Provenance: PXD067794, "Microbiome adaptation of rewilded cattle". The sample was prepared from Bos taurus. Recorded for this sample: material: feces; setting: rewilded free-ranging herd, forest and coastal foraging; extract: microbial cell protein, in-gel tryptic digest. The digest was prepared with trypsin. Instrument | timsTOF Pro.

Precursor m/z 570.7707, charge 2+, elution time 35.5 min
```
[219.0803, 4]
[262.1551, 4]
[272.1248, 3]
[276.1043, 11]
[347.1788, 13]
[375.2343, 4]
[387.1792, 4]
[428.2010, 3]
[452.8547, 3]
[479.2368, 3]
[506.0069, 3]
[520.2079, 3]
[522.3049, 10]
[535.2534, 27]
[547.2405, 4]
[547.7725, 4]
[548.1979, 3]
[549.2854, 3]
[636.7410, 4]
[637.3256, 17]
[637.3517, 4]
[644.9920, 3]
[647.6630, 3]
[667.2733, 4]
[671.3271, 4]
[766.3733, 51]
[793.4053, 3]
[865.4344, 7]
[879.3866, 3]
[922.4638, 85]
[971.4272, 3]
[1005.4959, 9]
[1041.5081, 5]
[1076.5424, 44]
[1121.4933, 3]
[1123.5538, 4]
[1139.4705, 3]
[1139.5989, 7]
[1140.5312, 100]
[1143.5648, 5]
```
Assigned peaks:
262.1551  y2
375.2343  y3
522.3049  y4
637.3256  y5
766.3733  y6
865.4344  y7
922.4638  y8
535.2534  y9^2+
219.0803  b2
276.1043  b3
879.3866  b8
1005.4959  y9-CH4SO
1140.5312  parent
Hits:
- AM[Oxidation]GVEDFISR - secure
Elemental formula: C48H77N13O17S; Monoisotopic mass: 1139.5281 Da; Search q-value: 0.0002; From protein: Complement component 8, alpha polypeptide (C8A, Q2KIH5); Protein positions: 418-427; Protein's organism: Bos taurus; Measured neutral mass: 1139.527 Da; Stretches of unproven order: S9-R10